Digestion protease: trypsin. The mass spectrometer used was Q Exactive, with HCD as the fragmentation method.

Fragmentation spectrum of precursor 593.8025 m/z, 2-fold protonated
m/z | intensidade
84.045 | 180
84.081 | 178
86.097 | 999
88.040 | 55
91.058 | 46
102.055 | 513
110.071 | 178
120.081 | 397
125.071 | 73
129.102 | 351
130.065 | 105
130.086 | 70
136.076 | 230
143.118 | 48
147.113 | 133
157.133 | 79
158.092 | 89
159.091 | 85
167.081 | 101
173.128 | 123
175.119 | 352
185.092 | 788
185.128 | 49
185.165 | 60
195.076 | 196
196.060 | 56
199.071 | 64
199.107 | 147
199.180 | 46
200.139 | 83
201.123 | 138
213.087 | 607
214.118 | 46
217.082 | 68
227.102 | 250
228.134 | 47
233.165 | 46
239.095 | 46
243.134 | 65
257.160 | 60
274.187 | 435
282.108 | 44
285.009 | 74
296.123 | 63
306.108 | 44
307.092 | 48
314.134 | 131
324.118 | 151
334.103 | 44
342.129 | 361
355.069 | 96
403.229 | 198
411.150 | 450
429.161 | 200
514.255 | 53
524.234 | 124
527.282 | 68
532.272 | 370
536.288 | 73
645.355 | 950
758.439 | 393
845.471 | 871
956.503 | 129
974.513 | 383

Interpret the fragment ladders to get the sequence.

Precursor record: m/z 593.8025 | charge 2+ | neutral mass 1185.590 Da.

From a start of water plus a proton (19.018), the y ions read from the C-terminal end:
y1 175.119: +156.101 = R
y2 274.187: +99.068 = V
y3 403.229: +129.042 = E
y4 532.272: +129.043 = E
y5 645.355: +113.083 = L/I
y6 758.439: +113.084 = L/I
y7 845.471: +87.032 = S
y8 974.513: +129.042 = E
How far from the last y ion to MH+? 212.08 = possibly D + P

b ions: N-terminus first, starting mass one proton (1.007):
b2 213.087: +212.080 = possibly D + P
b3 342.129: +129.042 = E
b4 429.161: +87.032 = S

That gives [212.080 Da]ESLLEEVR; these steps do not settle the rest. Any L could be I.

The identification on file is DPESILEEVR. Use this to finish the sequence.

DP accounts for the 212.080 gap (calc. 212.080).
Peptide mass: 1185.588 Da (calculated).

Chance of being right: 99%
Annotation:
m/z 84.045: imm(E-H2O)
m/z 86.097: imm(L/I)
m/z 88.040: a1
m/z 102.055: imm(E)
m/z 158.092: y1-NH3
m/z 173.128: internal SI-CO
m/z 175.119: y1
m/z 185.092: a2
m/z 195.076: b2-H2O
m/z 199.071: internal ES-H2O
m/z 199.107: internal PE-CO
m/z 201.123: internal SI
m/z 213.087: b2
m/z 217.082: internal ES
m/z 227.102: internal PE
m/z 243.134: internal LE
m/z 257.160: y2-NH3
m/z 274.187: y2
m/z 314.134: a3
m/z 324.118: b3-H2O
m/z 342.129: b3
m/z 403.229: y3
m/z 411.150: b4-H2O
m/z 429.161: b4
m/z 524.234: b5-H2O
m/z 527.282: y9-H2O^2
m/z 532.272: y4
m/z 536.288: y9^2
m/z 645.355: y5
m/z 758.439: y6
m/z 845.471: y7
m/z 956.503: y8-H2O
m/z 974.513: y8